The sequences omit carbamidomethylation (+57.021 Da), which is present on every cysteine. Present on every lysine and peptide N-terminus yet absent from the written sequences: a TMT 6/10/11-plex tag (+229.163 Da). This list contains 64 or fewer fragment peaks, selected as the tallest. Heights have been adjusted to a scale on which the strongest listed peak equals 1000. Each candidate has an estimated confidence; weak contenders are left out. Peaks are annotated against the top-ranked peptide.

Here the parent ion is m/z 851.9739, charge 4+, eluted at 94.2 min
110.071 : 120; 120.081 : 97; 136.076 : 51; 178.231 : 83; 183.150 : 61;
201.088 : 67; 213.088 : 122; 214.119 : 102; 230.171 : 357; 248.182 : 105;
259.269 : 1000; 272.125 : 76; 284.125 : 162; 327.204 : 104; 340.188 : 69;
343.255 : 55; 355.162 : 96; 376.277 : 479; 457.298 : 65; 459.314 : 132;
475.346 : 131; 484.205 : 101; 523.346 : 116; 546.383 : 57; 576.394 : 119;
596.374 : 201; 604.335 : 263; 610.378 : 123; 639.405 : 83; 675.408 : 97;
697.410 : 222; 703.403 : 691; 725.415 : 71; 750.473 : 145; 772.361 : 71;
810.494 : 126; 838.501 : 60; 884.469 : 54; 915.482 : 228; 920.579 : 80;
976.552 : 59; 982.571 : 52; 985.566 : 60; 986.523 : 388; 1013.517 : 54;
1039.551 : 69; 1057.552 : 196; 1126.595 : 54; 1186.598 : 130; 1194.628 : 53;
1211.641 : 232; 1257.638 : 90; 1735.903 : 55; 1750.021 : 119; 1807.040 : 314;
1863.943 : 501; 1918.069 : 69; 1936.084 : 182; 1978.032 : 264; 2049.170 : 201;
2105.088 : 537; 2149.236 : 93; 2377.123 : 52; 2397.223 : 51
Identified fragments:
immonium F 120.081
int(AE) 201.088
int(PD) 213.088
tag ion 230.171
int(AAE) 272.125
int(PDA) 284.125
b1 343.255
int(PDAA) 355.162
y1 376.277
b2 457.298
int(PDAAE) 484.205
y2 523.346
b3 604.335
y3 610.378
b4-CH4SO 639.405
a4 675.408
y4 697.410
b4 703.403
y5 810.494
b6 915.482
b7 986.523
b8-H2O 1039.551
b8 1057.552
b9 1186.598
b10 1257.638
y11 1750.021
y12 1807.040
y13-H2O 1918.069
y13 1936.084
y14 2049.170
Ranked matches:
  LNM[Oxidation]VPDAAEAVIEGPKNEEILSSFK 99%
Modifications: oxidation on M3; Molecular formula: C143[13C]12H253N32[15N]3O47S; Calculated mass: 3403.8517 Da; Precursor mass error: +4.3 ppm; Explained intensity: 52%; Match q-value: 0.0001; Protein's organism: Bacillus subtilis; Measured neutral mass: 3403.866 Da

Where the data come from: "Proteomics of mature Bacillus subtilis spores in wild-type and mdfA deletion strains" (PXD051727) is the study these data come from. Species of origin: Bacillus subtilis PY79. The sample: strain: PY79; material: mature spores; extract: high pH reversed-phase peptide fraction; fraction: 4. Enzymatic digestion was performed using trypsin. The experiment used Orbitrap Fusion as its mass spectrometer.